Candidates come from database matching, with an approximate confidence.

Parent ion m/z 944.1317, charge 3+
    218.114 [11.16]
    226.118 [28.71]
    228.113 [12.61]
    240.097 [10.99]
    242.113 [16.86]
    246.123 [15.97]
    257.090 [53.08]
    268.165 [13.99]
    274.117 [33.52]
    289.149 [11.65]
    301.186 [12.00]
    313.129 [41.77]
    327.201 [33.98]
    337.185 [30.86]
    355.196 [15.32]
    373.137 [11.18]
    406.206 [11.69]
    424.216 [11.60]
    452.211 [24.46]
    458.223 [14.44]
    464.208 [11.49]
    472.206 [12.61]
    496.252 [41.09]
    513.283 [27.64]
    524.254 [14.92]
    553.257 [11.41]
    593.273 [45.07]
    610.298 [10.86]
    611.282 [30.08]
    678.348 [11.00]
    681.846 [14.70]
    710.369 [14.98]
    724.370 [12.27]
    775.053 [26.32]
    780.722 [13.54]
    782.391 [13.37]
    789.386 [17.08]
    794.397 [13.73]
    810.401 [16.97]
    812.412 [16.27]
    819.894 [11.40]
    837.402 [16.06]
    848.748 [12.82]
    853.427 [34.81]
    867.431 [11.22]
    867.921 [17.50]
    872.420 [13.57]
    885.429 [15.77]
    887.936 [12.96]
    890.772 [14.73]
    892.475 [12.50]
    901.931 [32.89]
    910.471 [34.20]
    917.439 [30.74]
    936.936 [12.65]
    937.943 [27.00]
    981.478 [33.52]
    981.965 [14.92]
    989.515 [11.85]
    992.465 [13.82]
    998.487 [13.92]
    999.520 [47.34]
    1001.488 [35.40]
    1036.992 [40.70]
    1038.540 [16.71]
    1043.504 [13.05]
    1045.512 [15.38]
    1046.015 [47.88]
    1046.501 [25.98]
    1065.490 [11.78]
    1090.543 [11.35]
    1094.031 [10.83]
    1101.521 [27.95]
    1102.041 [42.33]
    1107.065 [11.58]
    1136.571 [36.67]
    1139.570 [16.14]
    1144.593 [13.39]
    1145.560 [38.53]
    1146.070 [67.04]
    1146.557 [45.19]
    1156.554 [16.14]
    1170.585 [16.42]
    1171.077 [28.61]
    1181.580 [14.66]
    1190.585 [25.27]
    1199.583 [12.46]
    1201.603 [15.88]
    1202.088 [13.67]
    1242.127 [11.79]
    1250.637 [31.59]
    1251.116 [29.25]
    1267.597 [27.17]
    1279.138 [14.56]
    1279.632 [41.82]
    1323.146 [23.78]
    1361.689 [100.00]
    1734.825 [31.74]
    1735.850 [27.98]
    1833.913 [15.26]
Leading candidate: WSGPLSLQEVDEQPQHPLHVTYAGAA
Confidence: 99%
Could also be: -
Modified residues: none | Molecular formula: C127H188N34O40 | Calculated mass: 2829.3722 Da | Precursor mass error: +0.4 ppm | Backbone bonds with an ion: 17 of 25 | Neutral mass: 2829.373 Da | Residues whose order the peaks leave open: W1-S2, D11-Q13, P14-Q15, P17-L18, H19-V20, G24-A26
Assigned peaks: {"y3": 218.11, "y4": 289.15, "y5": 452.21, "y6": 553.26, "y8": 789.39, "y10": 999.52, "y11": 1136.57, "y13": 1361.69, "y16(2+)": 867.43, "y18(2+)": 981.48, "y19(2+)": 1045.51, "y20(2+)": 1102.04, "y21(2+)": 1145.56, "y22(2+)": 1202.09, "y23(2+)": 1250.64, "y24(2+)": 1279.14, "b2": 274.12, "b9": 998.49, "b20(2+)": 1139.57, "y19-NH3(2+)": 1036.99, "y23-NH3(2+)": 1242.13, "b3-H2O": 313.13, "b6-H2O": 610.30, "b21-NH3(2+)": 1181.58, "a2": 246.12, "internal SGP": 242.11, "internal GPL": 268.17, "internal SGPL": 355.20, "internal DEQ": 373.14, "internal SLQE": 458.22, "internal PQHPLH": 710.37, "y21(2+)+i": 1146.07, "y24(2+)+i": 1279.63}

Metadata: The sample analysed here came from Homo sapiens. Experimental condition: strain: K562; treatment: none (nuclear proteome); extract: nuclear extract, FASP digest; method: label-free, SAX fractionation; fraction: SAX pH 4. Peptides were fragmented with HCD.